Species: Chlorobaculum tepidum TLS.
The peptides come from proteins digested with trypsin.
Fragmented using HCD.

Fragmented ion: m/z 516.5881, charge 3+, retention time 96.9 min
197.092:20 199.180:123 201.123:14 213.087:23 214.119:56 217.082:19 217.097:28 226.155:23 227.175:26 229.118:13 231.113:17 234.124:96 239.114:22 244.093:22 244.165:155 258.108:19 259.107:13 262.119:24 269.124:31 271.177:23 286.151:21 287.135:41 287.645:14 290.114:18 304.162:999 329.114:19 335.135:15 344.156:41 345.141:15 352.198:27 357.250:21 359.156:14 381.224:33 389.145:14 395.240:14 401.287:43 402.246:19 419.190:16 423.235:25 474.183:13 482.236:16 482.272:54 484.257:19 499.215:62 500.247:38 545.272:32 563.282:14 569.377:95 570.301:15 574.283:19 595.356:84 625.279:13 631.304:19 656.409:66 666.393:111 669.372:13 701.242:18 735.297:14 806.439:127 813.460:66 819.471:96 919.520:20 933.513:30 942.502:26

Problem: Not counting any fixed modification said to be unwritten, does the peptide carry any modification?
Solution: None to report.

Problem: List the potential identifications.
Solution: NFTDQEFALTHPK
Posterior probability: 99%

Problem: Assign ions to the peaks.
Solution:
226.155  y2-H2O
234.124  a2
244.165  y2
262.119  b2
345.141  internal TDQ
352.198  internal LTH
381.224  y3
423.235  internal ALTH
474.183  internal TDQE
482.272  y4
595.356  y5
666.393  y6
735.297  b6
813.460  y7
942.502  y8

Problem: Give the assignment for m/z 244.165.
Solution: Ion: y2. m/z: 244.165. Corresponds to the last 2 residues (PK), charge 1+.

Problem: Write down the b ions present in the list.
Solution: b2 and b6.